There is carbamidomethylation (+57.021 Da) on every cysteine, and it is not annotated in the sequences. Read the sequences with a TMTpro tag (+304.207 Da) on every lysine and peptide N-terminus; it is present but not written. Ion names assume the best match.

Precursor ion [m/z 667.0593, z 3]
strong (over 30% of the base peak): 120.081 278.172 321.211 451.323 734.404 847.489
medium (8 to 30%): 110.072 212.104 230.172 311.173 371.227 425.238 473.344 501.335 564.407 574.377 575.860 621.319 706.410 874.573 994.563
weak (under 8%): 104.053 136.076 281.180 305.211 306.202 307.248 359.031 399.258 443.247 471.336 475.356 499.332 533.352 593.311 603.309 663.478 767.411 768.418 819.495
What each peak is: 451.323 y1 +K, 564.407 y2 +L, 663.478 y3 +V, 874.573 y5 +PN, 621.319 b3 +DNS, 734.404 b4 +L, 847.489 b5 +L, 994.563 b6 +F, 603.309 b3-H2O, 706.410 a4, 819.495 a5, 212.104 internal-PN, 311.173 internal-PNV, 104.053 M immonium, 120.081 F immonium
What it could be:
#1 DNSLLFMPNVLK [99%]
Chemical formula: C79[13C]14H153N17[15N]4O24S
Bonds covered: 8 of 11
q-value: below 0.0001
Observed mass: 1998.156 Da
Residues whose order the peaks leave open: D1-S3, P8-N9

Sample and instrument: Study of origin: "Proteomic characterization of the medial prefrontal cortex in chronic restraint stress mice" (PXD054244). Sampled organism(s): Mus musculus. The sample: material: medial prefrontal cortex. The proteins had been digested by trypsin. Instrument | Orbitrap Fusion Lumos.